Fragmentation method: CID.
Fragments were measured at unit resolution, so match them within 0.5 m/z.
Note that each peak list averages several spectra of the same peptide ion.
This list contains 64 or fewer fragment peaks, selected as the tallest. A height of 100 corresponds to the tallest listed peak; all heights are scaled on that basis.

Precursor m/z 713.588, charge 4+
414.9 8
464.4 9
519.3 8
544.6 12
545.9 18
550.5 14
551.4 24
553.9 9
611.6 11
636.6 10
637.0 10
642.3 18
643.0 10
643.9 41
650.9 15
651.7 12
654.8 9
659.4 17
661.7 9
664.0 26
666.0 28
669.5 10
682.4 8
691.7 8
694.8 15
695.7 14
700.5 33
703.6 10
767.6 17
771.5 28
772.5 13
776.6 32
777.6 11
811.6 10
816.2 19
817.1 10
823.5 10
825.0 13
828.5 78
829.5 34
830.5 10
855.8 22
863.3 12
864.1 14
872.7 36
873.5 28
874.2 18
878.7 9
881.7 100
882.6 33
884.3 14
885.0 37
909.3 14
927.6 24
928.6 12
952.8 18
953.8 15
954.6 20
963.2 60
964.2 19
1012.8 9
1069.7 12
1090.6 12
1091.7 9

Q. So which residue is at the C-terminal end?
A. K (lysine).

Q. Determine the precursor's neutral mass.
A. 2850.323 Da, where the mass equals 4 times (m/z − 1.00728).

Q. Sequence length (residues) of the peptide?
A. It contains 27 residues.

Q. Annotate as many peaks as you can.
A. 551.4: y5 | 771.5: y7 | 828.5: y8 | 927.6: y9 | 1090.6: y10 | 909.3: y17++ | 952.8: y18++ | 553.9: b11++ | 611.6: b12++ | 776.6: b15++ | 825.0: b16++ | 881.7: b17++ | 963.2: b18++ | 1012.8: b19++ | 1069.7: b21++ | 816.2: y15++ or b16-H2O++ | 772.5: y7 isotope | 829.5: y8 isotope | 928.6: y9 isotope | 1091.7: y10 isotope

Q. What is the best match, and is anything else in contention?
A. {"AESPHTHSTSADTNDPIYVGGYPAHVK": "firm"}

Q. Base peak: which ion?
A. Peak at m/z 881.7, assigned b17++: the first 17 residues (AESPHTHSTSADTNDPI), charge 2+.